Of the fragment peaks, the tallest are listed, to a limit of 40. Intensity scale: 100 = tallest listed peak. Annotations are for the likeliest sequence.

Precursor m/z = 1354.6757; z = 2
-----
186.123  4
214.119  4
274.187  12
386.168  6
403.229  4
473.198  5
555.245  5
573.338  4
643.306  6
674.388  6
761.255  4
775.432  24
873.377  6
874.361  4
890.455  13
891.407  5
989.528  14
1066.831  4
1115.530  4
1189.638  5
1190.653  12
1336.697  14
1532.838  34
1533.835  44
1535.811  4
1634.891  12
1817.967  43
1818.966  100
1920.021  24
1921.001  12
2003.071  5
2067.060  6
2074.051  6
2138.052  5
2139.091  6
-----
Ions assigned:
a2 186.123
b2 214.119
y2 274.187
b4 386.168
y3 403.229
b5 473.198
b6-17 555.245
y5 573.338
b7 643.306
y6 674.388
y7 775.432
b9-18 873.377
b9-17 874.361
y8 890.455
y9 989.528
y11 1189.638
y12 1336.697
y14 1532.838
y14+i 1533.835
y17 1817.967
Peptide call: NVGDSVAM[+15.9949]TPSTPVFSIVDTTGLEVR [very strong, 99%]
Modified residues: oxidation on M8 | Chemical formula: C116H190N30O42S | Precursor error: -0.2 ppm | Explained intensity: 55% | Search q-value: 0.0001 | Source protein: Efflux transporter, RND family, MFP subunit (MXAN_2968, Q1D846)

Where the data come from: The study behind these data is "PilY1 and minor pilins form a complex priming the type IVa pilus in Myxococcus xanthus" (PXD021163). Taxon: Myxococcus xanthus DK 1622. Recorded for this sample: strain: DK1622 derivative. Peptides were produced with trypsin as the protease. The spectra were recorded on Q Exactive.